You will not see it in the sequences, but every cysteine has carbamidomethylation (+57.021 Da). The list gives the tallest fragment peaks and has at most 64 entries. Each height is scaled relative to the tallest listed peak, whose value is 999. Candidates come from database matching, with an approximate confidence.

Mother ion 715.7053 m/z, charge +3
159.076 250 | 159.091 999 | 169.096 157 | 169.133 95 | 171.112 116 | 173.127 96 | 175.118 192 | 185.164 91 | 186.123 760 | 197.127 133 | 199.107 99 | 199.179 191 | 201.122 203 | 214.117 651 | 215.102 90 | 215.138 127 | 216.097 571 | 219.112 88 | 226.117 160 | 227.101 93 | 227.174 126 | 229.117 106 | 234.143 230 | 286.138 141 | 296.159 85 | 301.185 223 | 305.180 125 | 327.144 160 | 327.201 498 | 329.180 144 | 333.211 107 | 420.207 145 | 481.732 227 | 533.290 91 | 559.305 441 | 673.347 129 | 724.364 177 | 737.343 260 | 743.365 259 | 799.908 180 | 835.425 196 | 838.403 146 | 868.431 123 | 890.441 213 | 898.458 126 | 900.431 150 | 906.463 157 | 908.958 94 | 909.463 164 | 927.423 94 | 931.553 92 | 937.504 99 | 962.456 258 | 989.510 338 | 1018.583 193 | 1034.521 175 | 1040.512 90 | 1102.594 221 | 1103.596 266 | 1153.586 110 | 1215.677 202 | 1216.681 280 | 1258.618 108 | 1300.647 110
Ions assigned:
234.143  y2
333.211  y3
559.305  y5
937.504  y8
1153.586  y10
1300.647  y11
743.365  y13²⁺
799.908  y14²⁺
835.425  y15²⁺
908.958  y16²⁺
159.076  b2
216.097  b3
329.180  b4
301.185  a4
909.463  y16²⁺+i
Proposed peptide: SAGLFALGQFSEHLQPEVSK
Assignment confidence: confident
From protein: Importin 4 (IPO4, A0A671VLU9); Position in protein: 427-446; Protein's organism: Sparus aurata; Residues the ladder does not order: S1-A2, G8-Q9, S11-E12, H13-Q15, P16-E17, S19-K20

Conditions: Organism of origin: Sparus aurata. The sample: material: skin mucus; treatment: hypoxia. Protease used: trypsin. For these measurements the instrument was Q Exactive.